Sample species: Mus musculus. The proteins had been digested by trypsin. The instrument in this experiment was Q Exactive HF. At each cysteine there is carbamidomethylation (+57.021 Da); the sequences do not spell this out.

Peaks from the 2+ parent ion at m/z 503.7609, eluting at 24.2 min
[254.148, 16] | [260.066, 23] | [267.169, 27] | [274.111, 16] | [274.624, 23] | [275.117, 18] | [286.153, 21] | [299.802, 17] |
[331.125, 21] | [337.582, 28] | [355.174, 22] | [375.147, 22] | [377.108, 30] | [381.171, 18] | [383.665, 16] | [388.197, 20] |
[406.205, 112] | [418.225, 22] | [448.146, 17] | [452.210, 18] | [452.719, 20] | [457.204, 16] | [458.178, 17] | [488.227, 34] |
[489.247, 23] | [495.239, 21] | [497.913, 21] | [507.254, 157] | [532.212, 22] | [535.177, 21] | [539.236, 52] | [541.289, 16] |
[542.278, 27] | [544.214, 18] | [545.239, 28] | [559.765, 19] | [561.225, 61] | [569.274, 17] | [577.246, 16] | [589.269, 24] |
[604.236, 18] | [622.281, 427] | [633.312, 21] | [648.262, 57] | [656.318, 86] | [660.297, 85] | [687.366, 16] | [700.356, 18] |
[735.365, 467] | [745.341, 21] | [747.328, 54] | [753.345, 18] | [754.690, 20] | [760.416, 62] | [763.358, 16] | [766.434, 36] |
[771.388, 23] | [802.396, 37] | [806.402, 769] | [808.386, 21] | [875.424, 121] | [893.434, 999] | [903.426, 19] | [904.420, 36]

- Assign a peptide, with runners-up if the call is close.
  ISALDTCVK (99%)

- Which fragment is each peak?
  y8: 893.434
y7: 806.402
y6: 735.365
y5: 622.281
y4: 507.254
y8-18: 875.424
y3: 406.205
DTC internal: 377.108
y4-18: 489.247
y3-18: 388.197
b3-18: 254.148